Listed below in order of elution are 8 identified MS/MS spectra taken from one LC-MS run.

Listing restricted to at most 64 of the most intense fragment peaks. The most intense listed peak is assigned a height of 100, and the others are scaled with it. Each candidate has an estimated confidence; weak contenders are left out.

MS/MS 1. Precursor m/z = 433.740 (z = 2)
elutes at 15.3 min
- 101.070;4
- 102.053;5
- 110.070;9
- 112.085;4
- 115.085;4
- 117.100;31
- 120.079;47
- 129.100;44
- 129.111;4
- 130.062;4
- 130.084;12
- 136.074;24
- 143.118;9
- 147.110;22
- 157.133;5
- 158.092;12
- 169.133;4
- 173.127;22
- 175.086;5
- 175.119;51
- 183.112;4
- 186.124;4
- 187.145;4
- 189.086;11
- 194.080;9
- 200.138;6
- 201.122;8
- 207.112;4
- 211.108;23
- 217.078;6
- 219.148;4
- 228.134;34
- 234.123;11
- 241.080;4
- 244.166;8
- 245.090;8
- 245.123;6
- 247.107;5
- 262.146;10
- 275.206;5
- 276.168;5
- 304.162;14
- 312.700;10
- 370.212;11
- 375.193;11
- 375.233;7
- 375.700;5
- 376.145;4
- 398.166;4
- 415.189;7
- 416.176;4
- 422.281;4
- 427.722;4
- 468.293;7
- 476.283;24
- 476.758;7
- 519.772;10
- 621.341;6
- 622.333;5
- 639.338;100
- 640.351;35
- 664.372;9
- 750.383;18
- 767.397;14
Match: VQYTLSR, probability 99%
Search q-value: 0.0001
Neutral mass: 865.465 Da
Residues whose order the peaks leave open: none
Interpreted peaks: 639.338 (y5+), 175.119 (y1+), 228.134 (b2+), 136.074 (immonium Y), 476.283 (y4+), 211.108 (b2-NH3+), 173.127 (int(LS-CO)), 750.383 (y6-NH3+), 767.397 (y6+), 158.092 (y1-NH3+), 375.193 (y6-H2O++), 262.146 (y2+), 201.122 (int(LS)), 375.233 (y3+), 621.341 (y5-H2O+), 200.138 (a2+), 245.123 (y2-NH3+), 375.700 (y6-NH3++), 183.112 (int(LS-H2O)), 112.085 (immonium R-NH3), 101.070 (immonium Q)

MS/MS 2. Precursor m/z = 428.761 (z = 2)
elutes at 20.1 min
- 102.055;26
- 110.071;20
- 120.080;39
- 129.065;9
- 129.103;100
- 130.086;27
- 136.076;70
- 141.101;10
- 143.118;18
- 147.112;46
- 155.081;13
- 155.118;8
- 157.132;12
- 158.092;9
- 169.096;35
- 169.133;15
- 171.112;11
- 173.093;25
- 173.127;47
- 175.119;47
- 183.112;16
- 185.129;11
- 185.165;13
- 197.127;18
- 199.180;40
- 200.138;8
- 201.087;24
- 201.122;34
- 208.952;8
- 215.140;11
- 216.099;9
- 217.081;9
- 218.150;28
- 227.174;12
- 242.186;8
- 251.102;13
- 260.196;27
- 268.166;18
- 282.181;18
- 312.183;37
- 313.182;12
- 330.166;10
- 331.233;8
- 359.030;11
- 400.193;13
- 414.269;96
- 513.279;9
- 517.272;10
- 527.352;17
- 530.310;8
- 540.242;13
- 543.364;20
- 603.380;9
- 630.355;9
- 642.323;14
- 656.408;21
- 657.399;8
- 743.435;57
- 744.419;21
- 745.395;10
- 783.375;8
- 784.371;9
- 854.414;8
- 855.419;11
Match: LSEIPVAK, probability 99%
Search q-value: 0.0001
Neutral mass: 855.507 Da
Residues whose order the peaks leave open: P5-V6
Interpreted peaks: 129.103 (y1-H2O+), 414.269 (y4+), 743.435 (y7+), 173.127 (a2+), 147.112 (y1+), 201.122 (b2+), 218.150 (y2+), 130.086 (y1-NH3+), 102.055 (immonium E), 268.166 (int(PVA)), 527.352 (y5+), 183.112 (b2-H2O+), 330.166 (b3+), 200.138 (y2-H2O+)

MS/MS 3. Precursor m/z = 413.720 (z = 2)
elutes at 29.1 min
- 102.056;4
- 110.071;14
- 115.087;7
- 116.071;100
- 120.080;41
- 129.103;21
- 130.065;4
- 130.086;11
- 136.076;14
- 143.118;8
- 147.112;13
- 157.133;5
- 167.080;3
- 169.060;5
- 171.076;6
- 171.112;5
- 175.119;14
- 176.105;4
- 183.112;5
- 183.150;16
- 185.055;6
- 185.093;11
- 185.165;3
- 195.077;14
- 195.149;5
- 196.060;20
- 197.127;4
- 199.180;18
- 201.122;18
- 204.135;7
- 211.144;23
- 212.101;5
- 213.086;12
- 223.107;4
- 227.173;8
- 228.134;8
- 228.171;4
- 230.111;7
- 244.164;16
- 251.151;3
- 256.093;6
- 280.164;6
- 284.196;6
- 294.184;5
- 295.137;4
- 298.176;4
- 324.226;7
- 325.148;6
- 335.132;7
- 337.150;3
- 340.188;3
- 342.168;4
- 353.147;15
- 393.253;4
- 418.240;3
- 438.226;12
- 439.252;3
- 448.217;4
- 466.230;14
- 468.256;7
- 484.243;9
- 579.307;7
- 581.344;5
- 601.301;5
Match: EGSPLLNP, probability 90%
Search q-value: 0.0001
Neutral mass: 825.425 Da
Residues whose order the peaks leave open: E1-L5
Interpreted peaks: 116.071 (y1+), 353.147 (b4-H2O+), 466.230 (b5-H2O+), 213.086 (y2-NH3+), 484.243 (b5+), 324.226 (int(PLL)), 230.111 (y2+), 579.307 (b6-H2O+), 256.093 (b3-H2O+), 280.164 (int(SPL-H2O)), 212.101 (y2-H2O+), 169.060 (b2-H2O+), 102.056 (a1+), 298.176 (int(SPL)), 439.252 (y4-NH3+)

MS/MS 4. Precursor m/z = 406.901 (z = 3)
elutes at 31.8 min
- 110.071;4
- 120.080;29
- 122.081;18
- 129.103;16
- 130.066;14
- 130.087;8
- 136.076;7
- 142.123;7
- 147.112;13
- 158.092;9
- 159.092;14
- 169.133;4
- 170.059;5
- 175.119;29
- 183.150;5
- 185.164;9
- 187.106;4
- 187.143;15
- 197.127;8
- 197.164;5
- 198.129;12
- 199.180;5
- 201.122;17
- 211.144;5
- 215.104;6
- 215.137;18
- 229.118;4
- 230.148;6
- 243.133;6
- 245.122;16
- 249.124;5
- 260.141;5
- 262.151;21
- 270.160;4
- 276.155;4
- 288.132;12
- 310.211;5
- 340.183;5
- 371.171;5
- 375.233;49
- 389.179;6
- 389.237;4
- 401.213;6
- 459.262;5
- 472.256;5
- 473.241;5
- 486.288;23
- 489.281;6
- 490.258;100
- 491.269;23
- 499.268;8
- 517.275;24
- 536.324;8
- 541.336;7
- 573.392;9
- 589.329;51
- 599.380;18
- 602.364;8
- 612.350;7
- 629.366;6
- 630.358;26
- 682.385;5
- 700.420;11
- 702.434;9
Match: KTTWIVDISR, probability 99%
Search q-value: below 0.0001
Neutral mass: 1217.681 Da
Residues whose order the peaks leave open: K1-T2, T3-W4
Interpreted peaks: 490.258 (y4+), 589.329 (y5+), 375.233 (y3+), 175.119 (y1+), 630.358 (b5+), 517.275 (b4+), 262.151 (y2+), 201.122 (int(IS)), 245.122 (y2-NH3+), 159.092 (immonium W), 288.132 (int(TW)), 158.092 (y1-NH3+), 499.268 (b4-H2O+), 602.364 (a5+), 612.350 (b5-H2O+), 389.179 (int(TTW)), 230.148 (b2+), 489.281 (a4+), 371.171 (int(TTW-H2O)), 472.256 (y4-H2O+), 260.141 (int(TW-CO)), 473.241 (y4-NH3+), 229.118 (int(DI))

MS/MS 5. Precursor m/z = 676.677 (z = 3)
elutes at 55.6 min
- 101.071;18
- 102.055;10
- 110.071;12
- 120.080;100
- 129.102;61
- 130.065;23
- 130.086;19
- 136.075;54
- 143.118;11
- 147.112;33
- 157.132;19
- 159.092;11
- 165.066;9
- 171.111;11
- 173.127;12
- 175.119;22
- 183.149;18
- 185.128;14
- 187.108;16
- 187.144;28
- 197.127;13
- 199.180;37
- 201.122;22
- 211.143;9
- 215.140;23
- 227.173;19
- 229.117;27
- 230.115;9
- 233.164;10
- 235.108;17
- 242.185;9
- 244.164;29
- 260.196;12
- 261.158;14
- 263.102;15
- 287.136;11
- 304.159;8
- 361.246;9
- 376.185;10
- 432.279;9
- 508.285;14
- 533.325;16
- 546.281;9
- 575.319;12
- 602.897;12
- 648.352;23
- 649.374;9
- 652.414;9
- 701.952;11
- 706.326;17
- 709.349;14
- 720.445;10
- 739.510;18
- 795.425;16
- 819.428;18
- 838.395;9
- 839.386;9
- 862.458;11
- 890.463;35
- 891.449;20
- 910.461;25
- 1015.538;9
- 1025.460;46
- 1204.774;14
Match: SDLKDFLAIDDFDTATIK, probability 99%
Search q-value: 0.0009
Neutral mass: 2027.009 Da
Residues whose order the peaks leave open: S1-F6
Interpreted peaks: 120.080 (immonium F), 129.102 (y1-H2O+), 1025.460 (y9+), 890.463 (b8+), 147.112 (y1+), 910.461 (y8+), 648.352 (y6+), 130.086 (y1-NH3+), 819.428 (b7+), 706.326 (b6+), 533.325 (y5+), 795.425 (y7+), 260.196 (y2+), 862.458 (a8+), 376.185 (int(DFL)), 432.279 (y4+), 242.185 (y2-H2O+), 361.246 (y3+)

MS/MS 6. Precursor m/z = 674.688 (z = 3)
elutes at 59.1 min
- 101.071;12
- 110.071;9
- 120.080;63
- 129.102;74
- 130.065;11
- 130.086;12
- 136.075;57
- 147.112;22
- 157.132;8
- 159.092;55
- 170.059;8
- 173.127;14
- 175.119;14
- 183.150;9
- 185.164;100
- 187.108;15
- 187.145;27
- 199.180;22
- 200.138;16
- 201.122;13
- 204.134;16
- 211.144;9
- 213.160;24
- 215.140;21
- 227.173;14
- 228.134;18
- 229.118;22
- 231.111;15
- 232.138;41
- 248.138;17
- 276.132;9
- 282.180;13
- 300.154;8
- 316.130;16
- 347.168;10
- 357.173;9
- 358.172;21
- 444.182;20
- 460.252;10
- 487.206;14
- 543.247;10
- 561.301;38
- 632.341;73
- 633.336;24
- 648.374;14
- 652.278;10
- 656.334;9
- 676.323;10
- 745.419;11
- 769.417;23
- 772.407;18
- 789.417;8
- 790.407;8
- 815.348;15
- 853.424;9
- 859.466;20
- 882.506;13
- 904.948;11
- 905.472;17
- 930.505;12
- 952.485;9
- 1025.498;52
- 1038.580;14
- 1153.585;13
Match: VSLADALTGYTANIATLDGR, probability 99%
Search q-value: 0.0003
Neutral mass: 2021.042 Da
Residues whose order the peaks leave open: V1-S2, L3-T11
Interpreted peaks: 632.341 (y6+), 136.075 (immonium Y), 232.138 (y2+), 561.301 (y5+), 859.466 (y8+), 187.108 (b2+), 175.119 (y1+), 282.180 (b3-H2O+), 930.505 (y9+), 745.419 (y7+), 347.168 (y3+), 460.252 (y4+), 853.424 (y17-NH3++), 300.154 (int(LAD))

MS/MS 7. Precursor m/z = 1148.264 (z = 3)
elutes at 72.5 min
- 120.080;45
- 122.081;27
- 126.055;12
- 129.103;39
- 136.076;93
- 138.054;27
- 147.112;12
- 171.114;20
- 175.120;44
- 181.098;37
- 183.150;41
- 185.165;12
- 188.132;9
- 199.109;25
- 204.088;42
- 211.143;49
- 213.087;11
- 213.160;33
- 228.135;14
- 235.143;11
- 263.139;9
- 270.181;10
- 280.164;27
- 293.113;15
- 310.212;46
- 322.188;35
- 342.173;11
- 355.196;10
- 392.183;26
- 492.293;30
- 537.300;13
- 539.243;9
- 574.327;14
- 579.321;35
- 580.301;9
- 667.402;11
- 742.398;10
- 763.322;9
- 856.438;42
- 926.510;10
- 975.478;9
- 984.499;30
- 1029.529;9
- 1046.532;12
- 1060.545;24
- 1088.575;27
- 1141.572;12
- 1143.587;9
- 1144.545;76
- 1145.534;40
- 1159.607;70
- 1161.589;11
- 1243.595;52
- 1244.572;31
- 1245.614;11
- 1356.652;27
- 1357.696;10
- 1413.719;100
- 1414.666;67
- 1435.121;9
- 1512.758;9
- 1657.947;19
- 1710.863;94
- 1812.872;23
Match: VLINNIEEYAPIVYTPTVGLVC(cam)QNYSGLFR, probability 99%
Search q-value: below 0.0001
Neutral mass: 3441.770 Da
Residues whose order the peaks leave open: V1-L2, I3-I6, E7-Y9, P11-T15, P16-T17, V21-C22, G27-L28
Interpreted peaks: 1413.719 (y12+), 1710.863 (y15+), 136.076 (immonium Y), 1159.607 (b10+), 1243.595 (y10+), 211.143 (int(PI)), 310.212 (int(PIV)), 120.080 (immonium F), 175.120 (y1+), 856.438 (y7+), 183.150 (int(PI-CO)), 181.098 (int(TP-H2O)), 579.321 (y5+), 322.188 (y2+), 213.160 (b2+), 492.293 (y4+), 984.499 (y8+), 1088.575 (b9+), 1356.652 (y11+), 199.109 (int(TP)), 171.114 (int(GL)), 293.113 (int(EY)), 574.327 (int(PIVYT)), 228.135 (int(IN)), 537.300 (b5-NH3+), 1141.572 (b10-H2O+), 185.165 (a2+), 667.402 (b6+), 235.143 (int(VY-CO)), 355.196 (int(PTVG)), 742.398 (y6+), 270.181 (int(VGL)), 1512.758 (y13+), 263.139 (int(VY))

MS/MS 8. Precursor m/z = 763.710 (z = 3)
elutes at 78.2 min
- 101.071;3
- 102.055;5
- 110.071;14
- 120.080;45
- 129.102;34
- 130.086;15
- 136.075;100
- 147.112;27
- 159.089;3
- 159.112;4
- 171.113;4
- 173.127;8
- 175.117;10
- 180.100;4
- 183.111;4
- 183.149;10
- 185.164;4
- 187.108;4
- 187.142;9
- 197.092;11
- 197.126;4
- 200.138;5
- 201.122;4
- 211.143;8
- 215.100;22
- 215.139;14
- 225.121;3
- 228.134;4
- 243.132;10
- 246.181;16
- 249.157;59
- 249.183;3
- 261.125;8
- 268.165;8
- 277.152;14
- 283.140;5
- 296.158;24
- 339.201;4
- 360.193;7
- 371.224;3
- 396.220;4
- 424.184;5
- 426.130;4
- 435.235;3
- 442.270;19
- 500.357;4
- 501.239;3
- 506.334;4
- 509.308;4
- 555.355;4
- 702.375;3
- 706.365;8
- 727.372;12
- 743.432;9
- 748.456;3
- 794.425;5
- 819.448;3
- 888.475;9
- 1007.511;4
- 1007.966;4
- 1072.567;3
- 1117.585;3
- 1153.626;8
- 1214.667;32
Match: YLM(ox)YDPSHIEEFIEFLVK, probability 99%
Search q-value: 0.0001
Neutral mass: 2288.108 Da
Residues whose order the peaks leave open: Y1-L2, Y4-D5, P6-S7, H8-I9, E10-F12, I13-E14, F15-L16
Interpreted peaks: 136.075 (immonium Y), 249.157 (a2+), 120.080 (immonium F), 129.102 (y1-H2O+), 147.112 (y1+), 246.181 (y2+), 130.086 (y1-NH3+), 277.152 (b2+), 215.139 (int(IE-CO)), 110.071 (immonium H), 243.132 (int(IE)), 1153.626 (y9+), 261.125 (int(LM(ox))), 102.055 (immonium E), 794.425 (y13++), 424.184 (b3+), 506.334 (y4+), 426.130 (int(M(ox)YD)), 702.375 (y11++), 748.456 (y6+), 225.121 (int(IE-H2O)), 435.235 (int(PSHI))

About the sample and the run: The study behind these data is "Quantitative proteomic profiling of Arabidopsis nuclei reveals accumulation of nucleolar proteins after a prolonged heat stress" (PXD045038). The sample was obtained from Arabidopsis thaliana. Conditions of this sample: strain: Col-0; material: seedling nuclei; time: 15-day-old seedlings; medium: MS medium with 1% sucrose; extract: nuclear protein extract. The sample was digested using trypsin. Instrument of acquisition: Q Exactive Plus.